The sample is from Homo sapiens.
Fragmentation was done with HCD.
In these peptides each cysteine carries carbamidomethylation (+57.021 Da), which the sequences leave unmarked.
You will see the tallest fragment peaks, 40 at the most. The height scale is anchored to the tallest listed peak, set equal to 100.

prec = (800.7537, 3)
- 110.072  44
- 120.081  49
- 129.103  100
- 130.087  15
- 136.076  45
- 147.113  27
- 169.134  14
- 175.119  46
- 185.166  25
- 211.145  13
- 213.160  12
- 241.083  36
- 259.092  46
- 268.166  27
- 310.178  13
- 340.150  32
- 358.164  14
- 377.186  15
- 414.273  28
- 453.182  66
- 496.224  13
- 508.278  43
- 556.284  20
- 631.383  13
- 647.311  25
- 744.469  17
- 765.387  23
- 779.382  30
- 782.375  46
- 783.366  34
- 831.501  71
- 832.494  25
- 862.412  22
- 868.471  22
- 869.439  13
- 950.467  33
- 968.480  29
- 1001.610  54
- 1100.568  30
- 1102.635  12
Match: EEVLGHFGVNESTGLSLEQVKK (prob. 90%)
Modified residues: none; Molecular formula: C105H170N28O36; Cleavages seen: 10 of 21; Protein: Sarcoplasmic/endoplasmic reticulum calcium ATPase 2 (ATP2A2, P16615); Organism: Homo sapiens; Order not shown by the fragments: L4-H6, F7-V9, N10-S12, G14-L15, E18-K21
Identified fragments:
- 110.072  44 immonium H
- 120.081  49 immonium F
- 129.103  100 y1-H2O
- 130.087  15 y1-NH3
- 136.076  45 n/a
- 147.113  27 y1
- 169.134  14 n/a
- 175.119  46 n/a
- 185.166  25 int. VL-CO
- 211.145  13 n/a
- 213.160  12 int. VL
- 241.083  36 b2-H2O
- 259.092  46 b2
- 268.166  27 n/a
- 310.178  13 n/a
- 340.150  32 b3-H2O
- 358.164  14 b3
- 377.186  15 n/a
- 414.273  28 n/a
- 453.182  66 n/a
- 496.224  13 n/a
- 508.278  43 n/a
- 556.284  20 n/a
- 631.383  13 y5
- 647.311  25 b6-H2O
- 744.469  17 y6
- 765.387  23 n/a
- 779.382  30 n/a
- 782.375  46 n/a
- 783.366  34 n/a
- 831.501  71 y7
- 832.494  25 n/a
- 862.412  22 n/a
- 868.471  22 y16(2+)
- 869.439  13 n/a
- 950.467  33 b9-H2O
- 968.480  29 b9
- 1001.610  54 y9
- 1100.568  30 n/a
- 1102.635  12 y10